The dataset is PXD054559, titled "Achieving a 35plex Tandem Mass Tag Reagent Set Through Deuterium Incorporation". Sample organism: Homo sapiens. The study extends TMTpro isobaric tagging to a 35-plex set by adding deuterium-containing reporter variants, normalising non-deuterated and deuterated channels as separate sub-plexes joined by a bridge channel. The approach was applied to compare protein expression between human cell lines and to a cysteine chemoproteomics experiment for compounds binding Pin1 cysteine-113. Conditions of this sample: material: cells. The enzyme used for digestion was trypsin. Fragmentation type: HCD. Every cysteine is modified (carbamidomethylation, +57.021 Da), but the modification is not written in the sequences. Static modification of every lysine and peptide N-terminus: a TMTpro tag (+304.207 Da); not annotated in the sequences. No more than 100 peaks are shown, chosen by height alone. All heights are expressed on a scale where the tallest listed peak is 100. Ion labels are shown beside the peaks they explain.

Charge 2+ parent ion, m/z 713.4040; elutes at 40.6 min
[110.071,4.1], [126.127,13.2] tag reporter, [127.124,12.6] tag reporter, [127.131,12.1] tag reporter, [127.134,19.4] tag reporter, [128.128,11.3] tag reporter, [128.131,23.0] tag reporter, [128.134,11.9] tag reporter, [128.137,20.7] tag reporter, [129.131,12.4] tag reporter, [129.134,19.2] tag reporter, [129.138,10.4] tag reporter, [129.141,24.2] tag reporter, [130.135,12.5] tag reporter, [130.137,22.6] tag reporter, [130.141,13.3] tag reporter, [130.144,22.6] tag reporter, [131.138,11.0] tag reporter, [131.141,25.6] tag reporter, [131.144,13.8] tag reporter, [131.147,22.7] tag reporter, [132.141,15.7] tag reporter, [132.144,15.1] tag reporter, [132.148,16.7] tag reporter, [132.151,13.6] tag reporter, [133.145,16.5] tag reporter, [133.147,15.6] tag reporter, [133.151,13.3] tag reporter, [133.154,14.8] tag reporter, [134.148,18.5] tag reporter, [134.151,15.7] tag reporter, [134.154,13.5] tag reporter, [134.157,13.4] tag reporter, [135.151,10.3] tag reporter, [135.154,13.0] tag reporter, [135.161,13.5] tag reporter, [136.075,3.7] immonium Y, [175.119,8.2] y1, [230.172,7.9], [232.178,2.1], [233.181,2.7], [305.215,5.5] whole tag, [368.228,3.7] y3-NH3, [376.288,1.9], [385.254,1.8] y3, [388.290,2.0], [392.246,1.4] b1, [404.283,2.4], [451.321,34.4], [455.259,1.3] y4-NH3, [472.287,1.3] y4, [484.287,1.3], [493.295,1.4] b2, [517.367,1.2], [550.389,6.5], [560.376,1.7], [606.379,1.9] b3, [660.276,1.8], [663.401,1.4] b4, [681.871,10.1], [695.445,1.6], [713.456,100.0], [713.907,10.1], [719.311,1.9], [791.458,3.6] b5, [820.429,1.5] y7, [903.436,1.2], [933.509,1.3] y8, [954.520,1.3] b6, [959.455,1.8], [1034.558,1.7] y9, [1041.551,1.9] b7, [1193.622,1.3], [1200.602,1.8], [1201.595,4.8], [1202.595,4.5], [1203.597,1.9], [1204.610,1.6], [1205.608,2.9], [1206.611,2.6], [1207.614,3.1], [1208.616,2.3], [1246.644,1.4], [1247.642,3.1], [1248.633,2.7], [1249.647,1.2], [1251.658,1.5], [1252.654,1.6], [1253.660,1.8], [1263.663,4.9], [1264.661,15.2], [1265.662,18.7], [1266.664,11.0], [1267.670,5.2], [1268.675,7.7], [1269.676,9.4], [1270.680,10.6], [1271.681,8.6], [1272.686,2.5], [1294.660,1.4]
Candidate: STLGQYSPLR
Certainty: 99%
Also possible: nothing close
Theoretical neutral mass: 1424.7948 Da
Precursor mass error: -1.0 ppm
Cleavages seen: 8 of 9
Taxon: Homo sapiens
Stretches of unproven order: P8-L9